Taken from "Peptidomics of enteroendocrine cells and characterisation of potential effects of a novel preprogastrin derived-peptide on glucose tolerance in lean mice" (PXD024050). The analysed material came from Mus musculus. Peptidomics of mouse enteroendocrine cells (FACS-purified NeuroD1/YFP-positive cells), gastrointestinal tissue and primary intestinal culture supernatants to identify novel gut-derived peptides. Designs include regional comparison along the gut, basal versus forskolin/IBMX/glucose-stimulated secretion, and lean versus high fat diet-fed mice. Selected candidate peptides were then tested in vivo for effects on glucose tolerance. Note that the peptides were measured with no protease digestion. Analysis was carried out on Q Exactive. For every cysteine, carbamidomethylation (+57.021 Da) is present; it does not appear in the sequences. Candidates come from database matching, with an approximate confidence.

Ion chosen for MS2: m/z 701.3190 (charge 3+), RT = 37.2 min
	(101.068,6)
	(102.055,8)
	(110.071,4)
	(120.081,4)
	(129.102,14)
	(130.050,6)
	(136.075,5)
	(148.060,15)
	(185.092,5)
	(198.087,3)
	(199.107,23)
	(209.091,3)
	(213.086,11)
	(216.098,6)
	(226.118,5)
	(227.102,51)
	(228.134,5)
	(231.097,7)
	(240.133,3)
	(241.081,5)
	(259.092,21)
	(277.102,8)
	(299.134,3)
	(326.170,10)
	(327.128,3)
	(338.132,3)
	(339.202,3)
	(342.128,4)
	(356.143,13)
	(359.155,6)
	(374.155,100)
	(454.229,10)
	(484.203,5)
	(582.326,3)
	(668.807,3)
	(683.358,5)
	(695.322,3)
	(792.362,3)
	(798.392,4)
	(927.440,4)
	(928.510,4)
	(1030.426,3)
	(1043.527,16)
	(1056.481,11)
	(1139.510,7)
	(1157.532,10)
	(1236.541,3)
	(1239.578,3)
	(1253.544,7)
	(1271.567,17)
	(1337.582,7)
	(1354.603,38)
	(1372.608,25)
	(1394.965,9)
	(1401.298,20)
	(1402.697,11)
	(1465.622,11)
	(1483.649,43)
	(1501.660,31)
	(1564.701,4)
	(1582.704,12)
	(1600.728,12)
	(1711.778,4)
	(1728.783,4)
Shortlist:
#1 DPIQKTDEETNTEVQPEE, 99%
Precursor error: +0.8 ppm; Intensity explained: 76%; Cleavages seen: 15 of 17; Organism: Mus musculus; Precursor neutral mass: 2100.935 Da
Annotated peaks: 148.060 [y1] | 277.102 [y2] | 374.155 [y3] | 213.086 [b2] | 326.170 [b3] | 454.229 [b4] | 582.326 [b5] | 798.392 [b7] | 927.440 [b8] | 1056.481 [b9] | 1157.532 [b10] | 1271.567 [b11] | 1372.608 [b12] | 1501.660 [b13] | 1600.728 [b14] | 1728.783 [b15] | 130.050 [y1-H2O] | 259.092 [y2-H2O] | 356.143 [y3-H2O] | 484.203 [y4-H2O] | 1139.510 [b10-H2O] | 1354.603 [b12-H2O] | 1483.649 [b13-H2O] | 1582.704 [b14-H2O] | 792.362 [b14-NH3++] | 185.092 [a2] | 198.087 [internal TN-H2O] | 199.107 [internal PE-CO] | 209.091 [internal PE-H2O] | 216.098 [internal TN] | 226.118 [internal QP] | 227.102 [internal PE] | 228.134 [internal VQ] | 231.097 [internal ET] | 339.202 [internal PIQ] | 102.055 [imm E]